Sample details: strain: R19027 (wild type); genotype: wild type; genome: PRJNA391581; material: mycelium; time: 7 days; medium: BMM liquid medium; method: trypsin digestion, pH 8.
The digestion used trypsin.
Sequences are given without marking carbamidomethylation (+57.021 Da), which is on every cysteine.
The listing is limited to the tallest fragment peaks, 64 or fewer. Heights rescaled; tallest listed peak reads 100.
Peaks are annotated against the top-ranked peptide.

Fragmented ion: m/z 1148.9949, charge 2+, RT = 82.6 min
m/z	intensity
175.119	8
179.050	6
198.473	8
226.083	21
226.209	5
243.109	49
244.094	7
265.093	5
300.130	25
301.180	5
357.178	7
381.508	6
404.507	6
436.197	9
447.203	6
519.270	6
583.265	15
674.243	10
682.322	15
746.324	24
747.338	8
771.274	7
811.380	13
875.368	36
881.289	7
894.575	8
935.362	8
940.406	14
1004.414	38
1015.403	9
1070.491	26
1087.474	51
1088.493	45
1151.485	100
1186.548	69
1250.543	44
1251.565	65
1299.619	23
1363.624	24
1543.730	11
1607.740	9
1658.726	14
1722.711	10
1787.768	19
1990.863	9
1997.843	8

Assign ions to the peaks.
{"y1": 175.119, "b2-NH3": 226.083, "b2": 243.109, "internal DQ": 244.094, "b3": 300.130, "internal DQI": 357.178, "y3": 436.197, "b4": 447.203, "y4-CH4SO": 519.270, "y4": 583.265, "b6-NH3": 674.243, "y10 2+": 682.322, "y5": 746.324, "y6": 875.368, "y7": 1004.414, "y8": 1151.485, "y9-CH4SO": 1186.548, "y9": 1250.543, "y10": 1363.624, "y15": 1997.843}

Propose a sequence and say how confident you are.
NQGFEDDQIVFEEYFNM[Oxidation]R [secure]

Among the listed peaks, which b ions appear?
b2, b3 and b4.

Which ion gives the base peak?
m/z 1151.485, ion y8, the last 8 residues (FEEYFNMR), charge 1+.